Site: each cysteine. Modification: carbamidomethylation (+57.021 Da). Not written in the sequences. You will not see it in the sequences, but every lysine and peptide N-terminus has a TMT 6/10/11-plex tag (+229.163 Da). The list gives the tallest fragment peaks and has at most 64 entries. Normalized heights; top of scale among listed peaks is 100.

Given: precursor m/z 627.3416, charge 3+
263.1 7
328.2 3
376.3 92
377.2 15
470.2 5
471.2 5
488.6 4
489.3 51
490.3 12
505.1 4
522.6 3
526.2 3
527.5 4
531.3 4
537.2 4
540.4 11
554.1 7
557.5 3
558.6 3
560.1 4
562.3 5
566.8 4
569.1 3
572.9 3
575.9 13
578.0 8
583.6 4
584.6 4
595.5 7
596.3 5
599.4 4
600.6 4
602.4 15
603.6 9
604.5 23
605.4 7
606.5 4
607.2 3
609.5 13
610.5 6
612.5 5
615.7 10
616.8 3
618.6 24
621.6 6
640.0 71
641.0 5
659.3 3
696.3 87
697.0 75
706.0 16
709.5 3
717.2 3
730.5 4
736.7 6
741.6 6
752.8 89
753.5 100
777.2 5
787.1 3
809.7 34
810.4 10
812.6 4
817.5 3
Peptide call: NYGADEEAAGALLK, 90%
Elemental formula: C77[13C]8H136N18[15N]2O27
Monoisotopic mass: 1879.0093 Da
Matched intensity: 50%
Bonds covered: 6 of 13
From protein: Spectrin alpha chain, erythrocytic 1 (Spta1, D4A678)
Species: Rattus norvegicus
Order not shown by the fragments: N1-A8
Fragment ions:
376.3	y1
377.2	y1 M+1
489.3	y2
490.3	y2 M+1
540.4	b8(2+)
575.9	b9(2+)
602.4	y3
604.5	b10(2+)
640.0	b11(2+)
696.3	b12(2+)
730.5	y5
752.8	b13(2+)

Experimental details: The sample comes from Rattus norvegicus. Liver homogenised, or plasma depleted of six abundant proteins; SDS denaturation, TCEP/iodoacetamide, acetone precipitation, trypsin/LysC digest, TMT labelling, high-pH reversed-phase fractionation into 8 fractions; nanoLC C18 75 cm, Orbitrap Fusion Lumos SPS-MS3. The sample: strain: Han Wistar (RjHan:WI); time: 12 weeks on diet; diet: CDAA and CSAA animals mixed in one TMT plex. The digesting enzyme was trypsin. Tandem mass spectra were obtained on Orbitrap Fusion Lumos by means of CID fragmentation. Fragment tolerance: 0.5 m/z.